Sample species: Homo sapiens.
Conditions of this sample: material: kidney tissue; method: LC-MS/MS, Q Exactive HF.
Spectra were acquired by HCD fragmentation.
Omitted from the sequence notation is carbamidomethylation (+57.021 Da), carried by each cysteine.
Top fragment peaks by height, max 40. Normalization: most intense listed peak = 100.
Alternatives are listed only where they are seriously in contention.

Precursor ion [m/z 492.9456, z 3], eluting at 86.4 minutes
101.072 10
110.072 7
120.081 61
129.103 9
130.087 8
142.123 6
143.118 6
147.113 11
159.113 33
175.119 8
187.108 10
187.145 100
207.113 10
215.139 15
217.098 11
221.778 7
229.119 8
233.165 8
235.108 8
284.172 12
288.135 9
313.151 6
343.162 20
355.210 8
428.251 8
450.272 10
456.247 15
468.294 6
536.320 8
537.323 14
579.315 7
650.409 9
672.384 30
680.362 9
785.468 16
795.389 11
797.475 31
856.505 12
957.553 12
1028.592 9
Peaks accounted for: 147.113 is y1, 284.172 is y2, 355.210 is y3, 468.294 is y4, 672.384 is y6, 785.468 is y7, 856.505 is y8, 957.553 is y9, 1028.592 is y10, 215.139 is b2, 129.103 is y1-H2O, 130.087 is y1-NH3, 187.145 is a2, 207.113 is FS-CO internal, 217.098 is FS-H2O internal, 235.108 is FS internal, 110.072 is imm H, 120.081 is imm F
Suggested sequence: TIFSATALGFLAHK
Confidence in the match: 0.99
Modified residues: none
Elemental formula: C70H109N17O18
Error: +0.9 ppm
Explained intensity: 58%
Species: Homo sapiens
Observed mass: 1475.815 Da
Stretches of unproven order: T1-I2, F3-S4, G9-F10